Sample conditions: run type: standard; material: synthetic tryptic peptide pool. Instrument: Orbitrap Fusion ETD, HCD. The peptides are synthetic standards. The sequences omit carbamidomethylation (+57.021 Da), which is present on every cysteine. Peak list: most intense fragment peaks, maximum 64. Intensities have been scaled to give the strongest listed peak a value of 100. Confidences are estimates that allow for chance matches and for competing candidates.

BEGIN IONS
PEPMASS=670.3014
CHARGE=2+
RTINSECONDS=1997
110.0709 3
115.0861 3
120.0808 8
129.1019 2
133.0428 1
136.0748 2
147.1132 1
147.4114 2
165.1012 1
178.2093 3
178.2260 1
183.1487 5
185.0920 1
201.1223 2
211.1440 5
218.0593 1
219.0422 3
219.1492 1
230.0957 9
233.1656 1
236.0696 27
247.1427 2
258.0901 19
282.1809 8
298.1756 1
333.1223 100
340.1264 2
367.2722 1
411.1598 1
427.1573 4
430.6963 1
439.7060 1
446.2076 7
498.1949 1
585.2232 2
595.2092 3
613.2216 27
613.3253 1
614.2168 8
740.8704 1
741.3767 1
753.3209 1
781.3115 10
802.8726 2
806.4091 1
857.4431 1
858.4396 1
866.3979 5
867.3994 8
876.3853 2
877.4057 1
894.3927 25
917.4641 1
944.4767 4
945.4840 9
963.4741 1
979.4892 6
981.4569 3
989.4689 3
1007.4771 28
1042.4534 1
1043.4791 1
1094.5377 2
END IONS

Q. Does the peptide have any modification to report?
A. No, nothing to report.

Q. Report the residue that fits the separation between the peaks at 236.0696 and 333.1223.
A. With a residue mass of 97.0528, proline (P) matches the gap of 97.0527.

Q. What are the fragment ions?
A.
236.0696: y2
333.1223: y3
446.2076: y4
340.1264: b3
427.1573: b4
613.2216: b6
781.3115: b8
894.3927: b9
1007.4771: b10
218.0593: y2-H2O
595.2092: b6-H2O
876.3853: b9-H2O
989.4689: b10-H2O
585.2232: a6
753.3209: a8
866.3979: a9
979.4892: a10
183.1487: int(LP-CO)
211.1440: int(LP)
230.0957: int(PC-CO)
258.0901: int(PC)
282.1809: int(PAL)
411.1598: int(HSGE)
110.0709: imm(H)
133.0428: imm(C(cam))
614.2168: b6 M+1

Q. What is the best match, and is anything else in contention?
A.
- DSHSGEPALLPCG: confident